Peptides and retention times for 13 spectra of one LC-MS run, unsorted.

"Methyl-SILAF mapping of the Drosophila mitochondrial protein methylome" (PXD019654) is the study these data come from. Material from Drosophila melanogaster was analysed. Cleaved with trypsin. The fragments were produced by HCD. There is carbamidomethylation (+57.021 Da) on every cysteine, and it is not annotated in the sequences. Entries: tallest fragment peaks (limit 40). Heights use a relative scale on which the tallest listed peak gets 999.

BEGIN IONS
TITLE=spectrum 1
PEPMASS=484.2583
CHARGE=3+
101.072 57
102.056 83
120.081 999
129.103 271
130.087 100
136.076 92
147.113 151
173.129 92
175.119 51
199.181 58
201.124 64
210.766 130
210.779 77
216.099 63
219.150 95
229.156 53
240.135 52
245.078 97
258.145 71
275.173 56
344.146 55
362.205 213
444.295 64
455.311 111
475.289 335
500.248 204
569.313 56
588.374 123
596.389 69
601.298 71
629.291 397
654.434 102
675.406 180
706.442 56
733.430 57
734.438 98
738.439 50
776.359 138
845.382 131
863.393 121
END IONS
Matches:
#1 ERVDEFSLLSQK - 99%
Marked peaks:
101.072 → immonium Q
102.056 → a1
120.081 → immonium F
129.103 → y1-H2O
130.087 → y1-NH3
147.113 → y1
173.129 → int. SL-CO
201.124 → int. SL
216.099 → int. SQ
245.078 → int. DE
258.145 → y2-NH3
275.173 → y2
344.146 → int. VDE
362.205 → y3
475.289 → y4
500.248 → b4
588.374 → y5
601.298 → a5
629.291 → b5
675.406 → y6
776.359 → b6
845.382 → b7-H2O
863.393 → b7
Eluted at 95.6 min

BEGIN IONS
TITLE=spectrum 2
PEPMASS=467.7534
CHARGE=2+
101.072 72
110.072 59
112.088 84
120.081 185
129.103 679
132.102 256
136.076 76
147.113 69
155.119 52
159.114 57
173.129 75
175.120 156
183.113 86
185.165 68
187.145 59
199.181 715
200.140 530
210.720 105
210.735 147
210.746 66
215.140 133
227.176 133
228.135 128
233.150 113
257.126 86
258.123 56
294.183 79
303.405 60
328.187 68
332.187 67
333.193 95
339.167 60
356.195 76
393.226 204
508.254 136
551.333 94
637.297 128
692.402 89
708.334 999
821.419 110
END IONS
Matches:
#1 LIAEDFAR - 99%
Marked peaks:
112.088 → immonium R-NH3
120.081 → immonium F
175.120 → y1
199.181 → a2
227.176 → b2
393.226 → y3
508.254 → y4
637.297 → y5
708.334 → y6
821.419 → y7
Eluted at 80.8 min

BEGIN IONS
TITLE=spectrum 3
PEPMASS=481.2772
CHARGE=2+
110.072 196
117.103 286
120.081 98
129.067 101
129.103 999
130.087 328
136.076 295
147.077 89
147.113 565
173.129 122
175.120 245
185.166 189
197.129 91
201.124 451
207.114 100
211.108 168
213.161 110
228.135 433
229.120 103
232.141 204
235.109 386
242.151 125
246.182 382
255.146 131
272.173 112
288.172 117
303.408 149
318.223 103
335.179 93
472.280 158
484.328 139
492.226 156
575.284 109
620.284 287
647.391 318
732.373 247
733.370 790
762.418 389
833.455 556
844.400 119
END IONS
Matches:
#1 KADYVLPR - 99%
Marked peaks:
136.076 → immonium Y
175.120 → y1
255.146 → y2-NH3
272.173 → y2
484.328 → y4
647.391 → y5
762.418 → y6
833.455 → y7
Eluted at 62.3 min

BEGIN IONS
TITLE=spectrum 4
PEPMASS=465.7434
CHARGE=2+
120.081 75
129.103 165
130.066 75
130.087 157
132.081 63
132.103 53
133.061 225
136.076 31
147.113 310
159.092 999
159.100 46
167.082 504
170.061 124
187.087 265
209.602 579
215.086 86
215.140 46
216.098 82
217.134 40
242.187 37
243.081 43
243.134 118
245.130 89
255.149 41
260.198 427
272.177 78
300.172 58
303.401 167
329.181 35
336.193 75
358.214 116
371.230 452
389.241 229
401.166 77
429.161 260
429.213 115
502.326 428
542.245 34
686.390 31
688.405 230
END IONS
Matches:
#1 (pyro)-QMWLEIK - 99%
Marked peaks:
129.103 → y1-H2O
130.087 → y1-NH3
147.113 → y1
159.092 → immonium W
215.086 → a2
215.140 → int. LE-CO
242.187 → y2-H2O
243.081 → b2
243.134 → int. LE
260.198 → y2
272.177 → int. WL-CO
300.172 → int. WL
336.193 → y5-NH3²⁺
371.230 → y3-H2O
389.241 → y3
401.166 → a3
429.161 → b3
429.213 → int. WLE
502.326 → y4
542.245 → b4
688.405 → y5
Eluted at 131.2 min

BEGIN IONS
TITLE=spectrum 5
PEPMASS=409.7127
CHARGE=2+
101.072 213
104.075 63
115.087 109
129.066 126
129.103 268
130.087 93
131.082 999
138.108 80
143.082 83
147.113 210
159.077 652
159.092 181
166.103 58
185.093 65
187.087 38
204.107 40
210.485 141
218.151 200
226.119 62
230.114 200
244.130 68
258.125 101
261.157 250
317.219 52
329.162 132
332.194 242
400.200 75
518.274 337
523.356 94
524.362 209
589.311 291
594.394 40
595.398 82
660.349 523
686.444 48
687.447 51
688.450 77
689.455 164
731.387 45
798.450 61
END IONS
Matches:
#1 SAAAWANK - 99%
Marked peaks:
115.087 → int. AA-CO
129.103 → y1-H2O
130.087 → y1-NH3
131.082 → a2
143.082 → int. AA
147.113 → y1
159.077 → b2
159.092 → immonium W
230.114 → b3
244.130 → y2-NH3
258.125 → int. AW
261.157 → y2
329.162 → int. AAW
332.194 → y3
400.200 → int. AAAW
518.274 → y4
589.311 → y5
660.349 → y6
731.387 → y7
Eluted at 50.7 min

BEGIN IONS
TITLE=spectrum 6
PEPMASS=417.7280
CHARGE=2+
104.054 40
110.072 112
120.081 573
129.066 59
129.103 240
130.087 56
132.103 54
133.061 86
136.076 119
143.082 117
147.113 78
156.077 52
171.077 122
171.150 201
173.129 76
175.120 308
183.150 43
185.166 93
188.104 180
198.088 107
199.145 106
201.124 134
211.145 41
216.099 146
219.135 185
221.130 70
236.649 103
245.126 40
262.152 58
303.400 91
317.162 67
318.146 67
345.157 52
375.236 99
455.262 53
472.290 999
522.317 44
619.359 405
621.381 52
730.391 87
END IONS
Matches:
#1 NTFPLSR - 99%
Marked peaks:
120.081 → immonium F
173.129 → int. LS-CO
175.120 → y1
183.150 → int. PL-CO
188.104 → a2
198.088 → b2-H2O
201.124 → int. LS
211.145 → int. PL
216.099 → b2
236.649 → y4²⁺
245.126 → y2-NH3
262.152 → y2
345.157 → b3-H2O
375.236 → y3
455.262 → y4-NH3
472.290 → y4
619.359 → y5
Eluted at 70.9 min

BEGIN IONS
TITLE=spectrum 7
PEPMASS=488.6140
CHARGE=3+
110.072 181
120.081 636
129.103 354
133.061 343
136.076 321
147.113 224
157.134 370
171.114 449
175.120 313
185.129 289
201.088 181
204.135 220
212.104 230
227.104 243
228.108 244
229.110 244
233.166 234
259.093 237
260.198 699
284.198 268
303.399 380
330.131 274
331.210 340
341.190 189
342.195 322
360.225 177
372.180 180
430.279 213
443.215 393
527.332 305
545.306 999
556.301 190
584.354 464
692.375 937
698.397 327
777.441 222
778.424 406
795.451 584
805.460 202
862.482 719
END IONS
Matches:
#1 LAEEILPNGPVGVR - 99%
Marked peaks:
157.134 → a2
175.120 → y1
185.129 → b2
330.131 → int. AEE
331.210 → y3
341.190 → y7-NH3²⁺
372.180 → int. EEI
430.279 → y4
443.215 → b4
527.332 → y5
556.301 → b5
584.354 → y6
698.397 → y7
778.424 → y8-NH3
795.451 → y8
Eluted at 99.1 min

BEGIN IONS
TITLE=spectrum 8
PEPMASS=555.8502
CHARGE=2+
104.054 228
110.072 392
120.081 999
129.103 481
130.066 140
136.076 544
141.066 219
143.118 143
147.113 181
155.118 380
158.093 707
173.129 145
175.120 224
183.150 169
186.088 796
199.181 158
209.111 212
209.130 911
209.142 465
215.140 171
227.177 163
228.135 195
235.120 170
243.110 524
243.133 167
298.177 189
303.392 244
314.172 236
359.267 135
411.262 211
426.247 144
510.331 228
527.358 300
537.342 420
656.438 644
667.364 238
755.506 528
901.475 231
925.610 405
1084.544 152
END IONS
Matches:
#1 NAGIVPTVLVK - 99%
Marked peaks:
129.103 → y1-H2O
147.113 → y1
158.093 → a2
186.088 → b2
243.110 → b3
298.177 → int. VPT
359.267 → y3
411.262 → int. IVPT
510.331 → int. PTVLV
656.438 → y6
755.506 → y7
925.610 → y9
Eluted at 99.1 min

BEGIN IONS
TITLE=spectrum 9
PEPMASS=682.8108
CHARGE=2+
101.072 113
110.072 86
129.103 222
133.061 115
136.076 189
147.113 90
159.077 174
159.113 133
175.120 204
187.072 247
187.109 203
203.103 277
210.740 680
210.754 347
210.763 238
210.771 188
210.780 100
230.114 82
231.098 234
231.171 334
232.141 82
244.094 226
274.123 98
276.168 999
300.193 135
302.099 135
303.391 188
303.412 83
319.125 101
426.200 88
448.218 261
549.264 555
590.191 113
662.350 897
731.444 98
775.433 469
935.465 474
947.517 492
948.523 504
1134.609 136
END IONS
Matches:
#1 GEDQCIITGDTR - 99%
Marked peaks:
101.072 → immonium Q
159.077 → a2
175.120 → y1
187.072 → b2
244.094 → int. DQ
274.123 → int. CI
276.168 → y2
302.099 → b3
448.218 → y4
549.264 → y5
590.191 → b5
662.350 → y6
775.433 → y7
935.465 → y8
Eluted at 64.9 min

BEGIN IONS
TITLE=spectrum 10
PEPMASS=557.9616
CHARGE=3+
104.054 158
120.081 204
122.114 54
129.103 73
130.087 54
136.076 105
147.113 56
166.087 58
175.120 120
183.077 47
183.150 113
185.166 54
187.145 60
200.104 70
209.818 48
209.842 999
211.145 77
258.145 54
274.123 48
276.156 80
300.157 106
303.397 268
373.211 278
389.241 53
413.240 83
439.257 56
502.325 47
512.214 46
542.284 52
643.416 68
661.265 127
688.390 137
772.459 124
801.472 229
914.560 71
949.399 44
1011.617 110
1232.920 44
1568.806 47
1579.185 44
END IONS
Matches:
#1 AQESNMPLLDAILEK - 99%
Marked peaks:
104.054 → immonium M
129.103 → y1-H2O
130.087 → y1-NH3
147.113 → y1
183.077 → b2-NH3
200.104 → b2
258.145 → y2-H2O
276.156 → y2
300.157 → int. LDA
389.241 → y3
413.240 → int. LLDA
439.257 → int. PLLD
502.325 → y4
512.214 → b5-H2O
661.265 → b6
688.390 → y6
801.472 → y7
914.560 → y8
1011.617 → y9
Eluted at 138.8 min

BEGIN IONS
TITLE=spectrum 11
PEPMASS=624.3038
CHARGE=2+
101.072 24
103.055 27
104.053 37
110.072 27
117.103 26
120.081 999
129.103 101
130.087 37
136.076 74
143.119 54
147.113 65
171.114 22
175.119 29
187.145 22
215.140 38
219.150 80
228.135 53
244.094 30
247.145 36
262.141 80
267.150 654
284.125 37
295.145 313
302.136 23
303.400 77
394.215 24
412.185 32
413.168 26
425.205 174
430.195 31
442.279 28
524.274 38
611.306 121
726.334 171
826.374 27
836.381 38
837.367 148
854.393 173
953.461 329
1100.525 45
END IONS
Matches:
#1 FFVQDSVYDK - 99%
Marked peaks:
101.072 → immonium Q
120.081 → immonium F
129.103 → y1-H2O
130.087 → y1-NH3
136.076 → immonium Y
147.113 → y1
219.150 → int. FV-CO
228.135 → int. VQ
244.094 → int. QD
247.145 → int. FV
262.141 → y2
267.150 → a2
284.125 → int. DSV-H2O
295.145 → b2
302.136 → int. DSV
394.215 → b3
425.205 → y3
430.195 → int. VQDS
524.274 → y4
611.306 → y5
726.334 → y6
836.381 → y7-H2O
837.367 → y7-NH3
854.393 → y7
953.461 → y8
1100.525 → y9
Eluted at 89.5 min

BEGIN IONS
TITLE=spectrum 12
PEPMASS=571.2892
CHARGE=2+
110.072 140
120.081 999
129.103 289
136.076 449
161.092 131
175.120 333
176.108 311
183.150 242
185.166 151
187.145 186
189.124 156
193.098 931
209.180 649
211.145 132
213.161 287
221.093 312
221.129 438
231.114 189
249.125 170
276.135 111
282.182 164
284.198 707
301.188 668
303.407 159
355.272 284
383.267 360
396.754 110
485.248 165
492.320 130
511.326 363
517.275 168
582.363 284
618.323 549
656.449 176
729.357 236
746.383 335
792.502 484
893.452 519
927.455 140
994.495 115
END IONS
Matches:
#1 FTFQTEVNR - 99%
Marked peaks:
120.081 → immonium F
175.120 → y1
221.129 → a2
231.114 → b2-H2O
249.125 → b2
517.275 → y4
618.323 → y5
729.357 → y6-NH3
746.383 → y6
893.452 → y7
994.495 → y8
Eluted at 83.2 min

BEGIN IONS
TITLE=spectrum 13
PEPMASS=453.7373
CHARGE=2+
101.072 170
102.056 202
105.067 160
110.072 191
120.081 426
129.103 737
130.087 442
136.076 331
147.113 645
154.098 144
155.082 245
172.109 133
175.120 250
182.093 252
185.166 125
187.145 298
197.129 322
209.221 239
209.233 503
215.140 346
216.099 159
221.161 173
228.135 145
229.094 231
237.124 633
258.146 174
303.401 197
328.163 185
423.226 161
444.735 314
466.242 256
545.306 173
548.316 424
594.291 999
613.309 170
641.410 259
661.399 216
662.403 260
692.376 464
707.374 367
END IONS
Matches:
#1 QAIGNFEK - 90%
Marked peaks:
101.072 → a1
102.056 → immonium E
120.081 → immonium F
129.103 → y1-H2O
130.087 → y1-NH3
147.113 → y1
172.109 → a2
182.093 → b2-H2O
258.146 → y2-H2O
423.226 → y3
444.735 → parent-H2O²⁺
466.242 → b5-H2O
594.291 → y5
613.309 → b6-H2O
707.374 → y6
Eluted at 62.1 min